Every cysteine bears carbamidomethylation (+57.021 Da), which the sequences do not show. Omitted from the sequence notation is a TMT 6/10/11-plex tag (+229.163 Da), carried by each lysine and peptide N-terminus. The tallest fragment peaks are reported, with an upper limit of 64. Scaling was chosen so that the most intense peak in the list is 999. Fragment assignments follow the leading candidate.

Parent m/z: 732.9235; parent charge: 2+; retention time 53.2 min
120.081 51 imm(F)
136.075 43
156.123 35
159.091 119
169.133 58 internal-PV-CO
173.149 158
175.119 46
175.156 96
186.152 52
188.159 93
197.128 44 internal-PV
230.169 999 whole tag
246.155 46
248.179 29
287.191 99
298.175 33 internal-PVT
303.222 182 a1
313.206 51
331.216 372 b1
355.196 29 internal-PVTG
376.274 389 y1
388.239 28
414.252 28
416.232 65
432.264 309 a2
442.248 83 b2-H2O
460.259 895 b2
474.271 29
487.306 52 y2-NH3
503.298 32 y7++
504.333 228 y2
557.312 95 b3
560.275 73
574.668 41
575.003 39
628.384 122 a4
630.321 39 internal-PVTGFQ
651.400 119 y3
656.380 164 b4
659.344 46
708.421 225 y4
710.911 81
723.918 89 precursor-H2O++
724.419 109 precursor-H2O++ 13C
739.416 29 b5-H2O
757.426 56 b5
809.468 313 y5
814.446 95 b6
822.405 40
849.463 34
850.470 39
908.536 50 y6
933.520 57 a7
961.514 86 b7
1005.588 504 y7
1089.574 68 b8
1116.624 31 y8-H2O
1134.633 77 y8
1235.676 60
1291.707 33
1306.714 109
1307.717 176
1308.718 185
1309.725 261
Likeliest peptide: TEPVTGFQK
Posterior probability: 0.99
Also possible: none
Mods: only the fixed ones
Elemental formula: C61[13C]8H111N13[15N]2O19
Calculated monoisotopic mass: 1463.8390 Da
Bonds covered: 8 of 8
From protein: Lipoamide acyltransferase component of branched-chain alpha-keto acid dehydrogenase complex, mitochondrial (Dbt, P53395)
Position in protein: 253-261
Species: Mus musculus
Measured neutral mass: 1463.832 Da
Stretches of unproven order: none

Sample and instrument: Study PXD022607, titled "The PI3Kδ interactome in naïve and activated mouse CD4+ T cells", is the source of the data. The sample analysed here came from Mus musculus. Sample conditions: material: CD4+ T cell blasts; extract: streptavidin affinity purification; mixed: p110δ-AviTag vs control pull-down, unstimulated vs TCR-stimulated. The proteins underwent trypsin digestion. Which instrument and fragmentation? Q Exactive Plus and HCD.